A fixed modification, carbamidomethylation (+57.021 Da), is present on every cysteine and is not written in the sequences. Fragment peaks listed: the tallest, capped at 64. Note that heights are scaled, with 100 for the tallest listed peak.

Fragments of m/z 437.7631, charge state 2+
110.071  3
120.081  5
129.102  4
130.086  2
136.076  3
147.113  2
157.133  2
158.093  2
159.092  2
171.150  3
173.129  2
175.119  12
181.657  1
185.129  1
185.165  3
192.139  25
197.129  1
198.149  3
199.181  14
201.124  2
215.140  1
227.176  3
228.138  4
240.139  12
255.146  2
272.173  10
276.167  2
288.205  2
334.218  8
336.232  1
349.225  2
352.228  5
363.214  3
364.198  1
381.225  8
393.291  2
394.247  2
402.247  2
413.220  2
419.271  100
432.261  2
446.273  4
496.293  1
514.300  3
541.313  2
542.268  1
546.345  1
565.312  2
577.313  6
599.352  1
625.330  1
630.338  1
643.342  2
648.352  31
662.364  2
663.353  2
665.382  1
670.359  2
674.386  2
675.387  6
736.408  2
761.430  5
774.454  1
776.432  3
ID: IIAMSIAR [near certain, 99%]
Chemical formula: C38H71N11O10S
Error: +1.2 ppm
Protein match: Probable conserved membrane protein (Rv0012, L0T243)
Residues: 173-180
Peak annotations: 175.119 = y(1)+, 446.273 = y(4)+, 577.313 = y(5)+, 648.352 = y(6)+, 761.430 = y(7)+, 381.225 = y(7)++, 227.176 = b(2)+, 158.093 = y(1)-NH3+, 630.338 = y(6)-H2O+, 199.181 = a(2)+
Likely co-fragmented peptide: KPPAFEELEPR (3+, m/z 438.24): 272.173 = y(2)+, 394.247 = b(4)+, 514.300 = y(4)+, 541.313 = b(5)+, 643.342 = y(5)+, 670.359 = b(6)+

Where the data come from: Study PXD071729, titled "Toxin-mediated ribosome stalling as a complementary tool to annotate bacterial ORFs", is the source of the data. The sample was taken from Mycobacterium tuberculosis H37Rv. Proteolytic enzyme: trypsin. The mass spectrometer used for acquisition was Orbitrap Eclipse.